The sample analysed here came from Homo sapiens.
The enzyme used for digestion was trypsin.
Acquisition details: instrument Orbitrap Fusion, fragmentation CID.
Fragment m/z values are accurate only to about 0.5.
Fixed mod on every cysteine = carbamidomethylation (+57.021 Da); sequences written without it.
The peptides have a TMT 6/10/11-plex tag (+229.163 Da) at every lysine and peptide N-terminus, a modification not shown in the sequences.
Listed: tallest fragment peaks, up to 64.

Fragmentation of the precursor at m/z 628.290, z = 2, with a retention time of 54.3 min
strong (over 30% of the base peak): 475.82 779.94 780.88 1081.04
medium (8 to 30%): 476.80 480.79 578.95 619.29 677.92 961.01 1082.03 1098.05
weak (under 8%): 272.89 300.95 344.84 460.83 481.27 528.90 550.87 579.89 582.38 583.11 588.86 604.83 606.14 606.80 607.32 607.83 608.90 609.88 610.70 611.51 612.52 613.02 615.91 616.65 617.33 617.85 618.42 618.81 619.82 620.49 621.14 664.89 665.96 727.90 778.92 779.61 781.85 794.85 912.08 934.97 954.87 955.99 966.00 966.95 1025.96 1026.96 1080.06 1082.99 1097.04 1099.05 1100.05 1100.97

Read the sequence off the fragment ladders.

Given a precursor m/z of 628.290 and a charge of 2+, the neutral mass equals 1254.565 Da.

b series from the N-terminal end, starting value H+ (1.007):
b1 300.95: +299.94 = A with the terminal +229.16
b2 460.83: +159.88 = C(+57.02)
b3 607.83: +147.00 = F
b4 664.89: +57.06 = G
b5 779.94: +115.05 = D
b6 966.00: +186.06 = W
b7 1081.04: +115.04 = D
Remaining mass between the last b ion and MH+ - H2O: 156.52 = R

The peptide ACFGDWDR is the match, with a theoretical mass of 1254.565 Da.

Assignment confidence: very likely
Fragment matches:
m/z 300.95: b1
m/z 460.83: b2
m/z 475.82: y3
m/z 476.80: y3 13C
m/z 607.83: b3
m/z 664.89: b4
m/z 665.96: b4 13C
m/z 779.94: b5
m/z 780.88: b5 13C
m/z 794.85: y6
m/z 966.00: b6
m/z 966.95: b6 13C
m/z 1081.04: b7
m/z 1082.03: b7 13C